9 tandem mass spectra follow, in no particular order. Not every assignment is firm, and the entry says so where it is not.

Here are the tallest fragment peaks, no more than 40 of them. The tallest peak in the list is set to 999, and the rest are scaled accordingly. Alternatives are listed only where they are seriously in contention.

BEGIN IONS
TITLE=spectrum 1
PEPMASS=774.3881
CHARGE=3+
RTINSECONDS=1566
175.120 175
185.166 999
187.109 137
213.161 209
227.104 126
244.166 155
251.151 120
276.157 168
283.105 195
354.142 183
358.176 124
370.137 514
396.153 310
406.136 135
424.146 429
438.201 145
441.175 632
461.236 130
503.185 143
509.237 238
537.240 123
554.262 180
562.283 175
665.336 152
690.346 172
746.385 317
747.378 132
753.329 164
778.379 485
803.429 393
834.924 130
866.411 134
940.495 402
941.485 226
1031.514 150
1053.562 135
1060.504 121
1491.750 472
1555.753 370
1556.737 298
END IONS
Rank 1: LVS[Dehydrated]DGQALPEM[Oxidation]EIHLQTNAEK (confidence 55%); or LVSD[Dehydrated]GQALPEM[Oxidation]EIHLQTNAEK (confidence 30%); or something unlisted (confidence 15%)
Positional isomers that this scan does not fully resolve.
Peak identities (first sequence):
mz,ion
276.157,y2
461.236,y4
562.283,y5
690.346,y6
803.429,y7
940.495,y8
1053.562,y9
665.336,y11^2
1555.753,y13
778.379,y13^2
834.924,y14^2
213.161,b2
1491.750,y13-CH4SO
746.385,y13-CH4SO^2
185.166,a2
370.137,int. S[Dehydrated]DGQ
503.185,int. PEM[Oxidation]E
753.329,int. PEM[Oxidation]EIH

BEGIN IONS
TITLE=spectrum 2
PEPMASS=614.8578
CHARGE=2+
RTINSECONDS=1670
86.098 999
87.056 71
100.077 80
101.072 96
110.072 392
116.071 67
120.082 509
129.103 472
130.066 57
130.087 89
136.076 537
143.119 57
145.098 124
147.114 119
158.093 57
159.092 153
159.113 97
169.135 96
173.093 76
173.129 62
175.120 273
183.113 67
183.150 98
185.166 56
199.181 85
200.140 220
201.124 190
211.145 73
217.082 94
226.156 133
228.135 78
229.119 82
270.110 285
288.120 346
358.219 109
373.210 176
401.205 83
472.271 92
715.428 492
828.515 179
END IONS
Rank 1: ATDILPKW[Oxidation]LR (confidence 55%); or ATDILP[Oxidation]KWLR (confidence 10%); or something unlisted (confidence 35%)
Positional isomers that this scan does not fully resolve.
Peak identities (first sequence):
mz,ion
175.120,y1
715.428,y5
358.219,y5^2
828.515,y6
173.093,b2
288.120,b3
401.205,b4
158.093,y1-NH3
472.271,y3-H2O
270.110,b3-H2O
145.098,a2
373.210,a4
183.150,int. LP-CO
201.124,int. DI-CO
211.145,int. LP
217.082,int. TD
226.156,int. PK
229.119,int. DI
86.098,immonium L/I
159.092,immonium W

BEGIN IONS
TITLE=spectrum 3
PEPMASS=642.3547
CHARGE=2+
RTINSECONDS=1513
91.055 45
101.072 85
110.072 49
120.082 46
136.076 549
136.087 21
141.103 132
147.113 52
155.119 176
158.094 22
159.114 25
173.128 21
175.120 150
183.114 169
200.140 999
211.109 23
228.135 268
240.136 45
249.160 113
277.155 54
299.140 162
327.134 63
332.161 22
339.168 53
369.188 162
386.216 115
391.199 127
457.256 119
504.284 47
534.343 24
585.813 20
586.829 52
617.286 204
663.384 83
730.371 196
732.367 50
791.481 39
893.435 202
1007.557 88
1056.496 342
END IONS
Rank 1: LYSEKEVFIR (confidence 95%)
Peak identities:
mz,ion
175.120,y1
534.343,y4
663.384,y5
791.481,y6
1007.557,y8
504.284,y8^2
585.813,y9^2
277.155,b2
158.094,y1-NH3
249.160,a2
120.082,immonium F
136.076,immonium Y

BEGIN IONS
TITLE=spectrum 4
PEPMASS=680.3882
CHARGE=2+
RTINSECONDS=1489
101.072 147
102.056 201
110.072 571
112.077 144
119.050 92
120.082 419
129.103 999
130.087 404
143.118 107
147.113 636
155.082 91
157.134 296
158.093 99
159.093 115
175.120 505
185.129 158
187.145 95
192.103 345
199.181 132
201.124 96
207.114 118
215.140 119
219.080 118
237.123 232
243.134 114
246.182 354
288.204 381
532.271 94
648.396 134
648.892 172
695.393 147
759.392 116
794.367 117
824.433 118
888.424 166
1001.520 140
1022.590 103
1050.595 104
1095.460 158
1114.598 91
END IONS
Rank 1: AM[Oxidation]VGRLN[Deamidated]ELLVK (confidence 90%)
Peak identities:
mz,ion
147.113,y1
246.182,y2
219.080,b2
759.392,b7
888.424,b8
1001.520,b9
1114.598,b10
129.103,y1-H2O
130.087,y1-NH3
155.082,b2-CH4SO
824.433,b8-CH4SO
1050.595,b10-CH4SO
102.056,immonium E

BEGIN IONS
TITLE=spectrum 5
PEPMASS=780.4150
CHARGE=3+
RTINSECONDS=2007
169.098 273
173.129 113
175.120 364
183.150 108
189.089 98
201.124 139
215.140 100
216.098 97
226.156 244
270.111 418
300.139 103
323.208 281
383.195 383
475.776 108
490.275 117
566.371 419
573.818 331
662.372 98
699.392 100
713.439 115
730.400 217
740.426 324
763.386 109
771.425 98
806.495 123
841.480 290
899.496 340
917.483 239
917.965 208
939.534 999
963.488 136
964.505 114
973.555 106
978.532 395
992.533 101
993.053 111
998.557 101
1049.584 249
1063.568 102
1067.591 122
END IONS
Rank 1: [Acetyl]-VTLRLDTHPAMVTVLEM[Oxidation]GAAR (confidence 25%); or something unlisted (confidence 75%)
Peak identities:
mz,ion
175.120,y1
763.386,y7
963.488,y9
740.426,b6
841.480,b7
978.532,b8
573.818,b10^2
899.496,y9-CH4SO
730.400,b13-H2O^2
215.140,a2
300.139,int. PAM

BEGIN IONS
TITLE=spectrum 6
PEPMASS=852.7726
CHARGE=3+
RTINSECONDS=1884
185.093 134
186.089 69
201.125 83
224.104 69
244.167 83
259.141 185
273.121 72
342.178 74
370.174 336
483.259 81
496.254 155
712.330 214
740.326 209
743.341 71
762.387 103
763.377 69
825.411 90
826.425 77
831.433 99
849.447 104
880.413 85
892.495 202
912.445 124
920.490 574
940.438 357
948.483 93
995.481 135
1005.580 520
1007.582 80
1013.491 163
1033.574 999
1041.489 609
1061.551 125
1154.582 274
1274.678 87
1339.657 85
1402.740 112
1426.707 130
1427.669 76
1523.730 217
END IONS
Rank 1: LLRYESSALPSGQLTS[Formyl]LSEYASR (confidence 55%); or LLRYESSALPSGQLT[Formyl]SLSEYASR (confidence 30%); or something unlisted (confidence 15%)
Positional isomers that this scan does not fully resolve.
Peak identities (first sequence):
mz,ion
496.254,y4
712.330,y6
825.411,y7
940.438,y8
1041.489,y9
1154.582,y10
1339.657,y12
1426.707,y13
1523.730,y14
849.447,b7
920.490,b8
1033.574,b9
1274.678,b12
1402.740,b13
831.433,b7-H2O
892.495,a8
1005.580,a9
185.093,int. PS
186.089,int. GQ
201.125,int. LS
273.121,int. SGQ
370.174,int. PSGQ
483.259,int. PSGQL

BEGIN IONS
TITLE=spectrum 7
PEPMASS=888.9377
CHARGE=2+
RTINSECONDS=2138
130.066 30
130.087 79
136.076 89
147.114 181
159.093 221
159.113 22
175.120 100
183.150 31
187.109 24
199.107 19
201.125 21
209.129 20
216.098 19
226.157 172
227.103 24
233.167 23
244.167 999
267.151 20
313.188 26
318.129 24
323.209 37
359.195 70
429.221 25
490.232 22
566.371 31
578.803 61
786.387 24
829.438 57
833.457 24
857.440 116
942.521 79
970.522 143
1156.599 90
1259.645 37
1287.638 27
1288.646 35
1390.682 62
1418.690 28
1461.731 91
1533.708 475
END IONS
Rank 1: [Delta:H(2)C(2)]-RM[Oxidation]NTLQAIWMMDPK (confidence 65%); or something unlisted (confidence 35%)
Peak identities:
mz,ion
147.114,y1
244.167,y2
359.195,y3
490.232,y4
857.440,b7
429.221,b7^2
970.522,b8
1156.599,b9
578.803,b9^2
1287.638,b10
1418.690,b11
1533.708,b12
130.087,y1-NH3
226.157,y2-H2O
829.438,a7
942.521,a8
1259.645,a10
1390.682,a11
216.098,int. NT
313.188,int. LQA
318.129,int. WM
159.093,immonium W
1288.646,b10 M+1

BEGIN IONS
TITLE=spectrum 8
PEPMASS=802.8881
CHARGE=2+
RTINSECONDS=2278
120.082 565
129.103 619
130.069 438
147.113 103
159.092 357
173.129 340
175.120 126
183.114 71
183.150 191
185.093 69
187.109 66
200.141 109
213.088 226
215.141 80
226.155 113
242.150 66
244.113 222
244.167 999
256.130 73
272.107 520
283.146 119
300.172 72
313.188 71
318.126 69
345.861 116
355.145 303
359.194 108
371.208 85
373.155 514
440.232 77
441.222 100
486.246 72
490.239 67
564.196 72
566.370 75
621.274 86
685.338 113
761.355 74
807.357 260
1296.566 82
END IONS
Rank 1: [Delta:H(2)C(2)]-MNTLQAIWMMDPK (confidence 90%)
Peak identities:
mz,ion
147.113,y1
244.167,y2
359.194,y3
490.239,y4
621.274,y5
807.357,y6
272.107,b2
373.155,b3
486.246,b4
685.338,b6
129.103,y1-H2O
226.155,y2-H2O
355.145,b3-H2O
130.069,a1
244.113,a2
185.093,int. DP-CO
213.088,int. DP
215.141,int. TL
242.150,int. LQ
300.172,int. IW
313.188,int. LQA
318.126,int. WM
371.208,int. AIW
564.196,int. WMMD
159.092,immonium W

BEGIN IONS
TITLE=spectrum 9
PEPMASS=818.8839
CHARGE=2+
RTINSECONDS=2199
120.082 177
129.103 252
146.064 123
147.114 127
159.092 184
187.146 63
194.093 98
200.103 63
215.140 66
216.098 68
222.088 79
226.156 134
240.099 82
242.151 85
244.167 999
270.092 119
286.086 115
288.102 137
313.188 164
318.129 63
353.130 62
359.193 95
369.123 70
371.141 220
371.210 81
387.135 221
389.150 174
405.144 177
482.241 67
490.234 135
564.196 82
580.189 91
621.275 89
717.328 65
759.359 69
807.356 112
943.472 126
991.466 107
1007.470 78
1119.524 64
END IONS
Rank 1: [Acetyl]-M[Oxidation]NTLQAIWMMDPK (confidence 85%); or something unlisted (confidence 15%)
Peak identities:
mz,ion
147.114,y1
244.167,y2
359.193,y3
490.234,y4
621.275,y5
807.356,y6
991.466,y8
1119.524,y9
405.144,b3
717.328,b6
129.103,y1-H2O
226.156,y2-H2O
240.099,b2-CH4SO
286.086,b2-H2O
387.135,b3-H2O
187.146,int. TL-CO
200.103,int. QA
215.140,int. TL
216.098,int. NT
242.151,int. LQ
313.188,int. LQA
318.129,int. WM
371.210,int. AIW
564.196,int. WMMD
159.092,immonium W

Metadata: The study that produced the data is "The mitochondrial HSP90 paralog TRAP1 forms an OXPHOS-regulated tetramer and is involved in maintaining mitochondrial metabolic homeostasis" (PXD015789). The sample was obtained from Homo sapiens. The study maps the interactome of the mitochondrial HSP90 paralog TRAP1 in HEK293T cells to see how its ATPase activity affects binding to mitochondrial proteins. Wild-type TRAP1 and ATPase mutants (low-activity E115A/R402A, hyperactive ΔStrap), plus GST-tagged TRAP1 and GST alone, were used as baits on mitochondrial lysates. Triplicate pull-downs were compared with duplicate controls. Sample details: strain: HEK293T; material: mitochondrial lysate pull-down; treatment: bait: TRAP1 wild type. The sample was digested using trypsin. Instrument used: Q Exactive. Fragmentation used: HCD.